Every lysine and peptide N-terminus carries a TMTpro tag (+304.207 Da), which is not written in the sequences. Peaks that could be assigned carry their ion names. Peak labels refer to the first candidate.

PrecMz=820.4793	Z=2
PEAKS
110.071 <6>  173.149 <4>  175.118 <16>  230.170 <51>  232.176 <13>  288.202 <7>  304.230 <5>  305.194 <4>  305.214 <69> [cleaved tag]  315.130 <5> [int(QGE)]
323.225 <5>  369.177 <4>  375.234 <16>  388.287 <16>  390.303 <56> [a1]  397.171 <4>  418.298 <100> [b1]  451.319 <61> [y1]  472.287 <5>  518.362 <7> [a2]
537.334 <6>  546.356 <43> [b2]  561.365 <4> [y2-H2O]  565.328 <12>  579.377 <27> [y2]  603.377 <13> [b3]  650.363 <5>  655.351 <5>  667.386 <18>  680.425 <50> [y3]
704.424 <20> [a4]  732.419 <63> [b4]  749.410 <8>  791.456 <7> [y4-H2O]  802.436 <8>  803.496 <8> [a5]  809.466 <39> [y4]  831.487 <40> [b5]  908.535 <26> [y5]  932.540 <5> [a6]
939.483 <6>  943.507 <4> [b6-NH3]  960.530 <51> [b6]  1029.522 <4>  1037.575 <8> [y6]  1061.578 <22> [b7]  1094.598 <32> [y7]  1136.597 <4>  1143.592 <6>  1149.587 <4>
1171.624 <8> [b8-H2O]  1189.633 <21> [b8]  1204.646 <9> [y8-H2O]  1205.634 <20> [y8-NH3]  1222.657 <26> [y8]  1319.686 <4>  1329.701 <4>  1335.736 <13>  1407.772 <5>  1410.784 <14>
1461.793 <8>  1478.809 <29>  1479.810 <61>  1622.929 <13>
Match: IQGEVETQK 99%
Share of listed intensity explained: 68%; Backbone bonds with an ion: 8 of 8; Precursor neutral mass: 1638.944 Da

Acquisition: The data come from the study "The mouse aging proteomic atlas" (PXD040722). Sample source (organism): Mus musculus. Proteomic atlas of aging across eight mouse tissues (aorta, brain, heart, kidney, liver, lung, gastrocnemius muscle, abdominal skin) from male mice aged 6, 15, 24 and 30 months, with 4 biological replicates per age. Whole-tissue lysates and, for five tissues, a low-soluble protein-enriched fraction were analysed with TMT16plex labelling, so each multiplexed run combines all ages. The sample: strain: C57BL/6J; genotype: wild type; mixed in run: ages 6, 15, 24 and 30 months. The peptides come from proteins digested with trypsin. Instrument | Orbitrap Fusion Lumos.